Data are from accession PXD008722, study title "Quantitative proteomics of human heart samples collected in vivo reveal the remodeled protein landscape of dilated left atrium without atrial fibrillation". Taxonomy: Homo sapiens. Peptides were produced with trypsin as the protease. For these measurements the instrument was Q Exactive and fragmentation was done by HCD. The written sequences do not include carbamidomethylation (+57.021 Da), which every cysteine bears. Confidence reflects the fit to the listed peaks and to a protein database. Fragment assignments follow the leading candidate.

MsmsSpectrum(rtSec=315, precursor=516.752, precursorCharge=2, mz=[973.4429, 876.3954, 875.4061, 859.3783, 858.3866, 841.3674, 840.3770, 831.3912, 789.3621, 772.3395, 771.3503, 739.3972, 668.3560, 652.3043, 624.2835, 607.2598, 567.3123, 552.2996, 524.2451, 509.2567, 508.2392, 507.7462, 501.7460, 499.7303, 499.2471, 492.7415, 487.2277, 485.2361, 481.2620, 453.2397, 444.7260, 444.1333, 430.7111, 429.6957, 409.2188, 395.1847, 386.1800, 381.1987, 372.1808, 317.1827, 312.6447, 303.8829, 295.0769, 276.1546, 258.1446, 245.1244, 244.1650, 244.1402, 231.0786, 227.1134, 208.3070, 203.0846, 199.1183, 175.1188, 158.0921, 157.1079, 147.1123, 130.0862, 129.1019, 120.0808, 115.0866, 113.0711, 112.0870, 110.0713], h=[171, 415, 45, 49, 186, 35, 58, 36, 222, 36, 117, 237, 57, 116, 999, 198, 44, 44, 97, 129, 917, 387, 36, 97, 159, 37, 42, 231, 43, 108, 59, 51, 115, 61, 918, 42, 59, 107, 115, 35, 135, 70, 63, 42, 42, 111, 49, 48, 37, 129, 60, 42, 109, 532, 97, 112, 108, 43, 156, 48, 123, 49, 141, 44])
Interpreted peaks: y1 +R 175.1188; y3 +FS 409.2188; y4 +D 524.2451; y5 +Q 652.3043; y6 +H 789.3621; y6²⁺ 395.1847; y7 +S 876.3954; b2 +RS 244.1402; b3 +H 381.1987; b4 +Q 509.2567; b5 +D 624.2835; b5²⁺ 312.6447; b6 +F 771.3503; b6²⁺ 386.1800; b7 +S 858.3866; b7²⁺ 429.6957; y1-H2O 157.1079; y1-NH3 158.0921; y2-NH3 245.1244; y6-NH3 772.3395; b2-NH3 227.1134; b5-NH3 607.2598; b7-H2O 840.3770; a4 481.2620; parent-H2O²⁺ 507.7462; parent-NH3²⁺ 508.2392; imm H 110.0713; imm R-NH3 112.0870; imm F 120.0808
Candidate sequences: {"RSHQDFSR": "99%"}
Modified residues: none
Theoretical neutral mass: 1031.4897 Da
Intensity explained: 70%
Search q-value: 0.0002
Protein match: Cytoskeleton-associated protein 4 (CKAP4, Q07065)
Neutral mass: 1031.489 Da
Residues the ladder does not order: none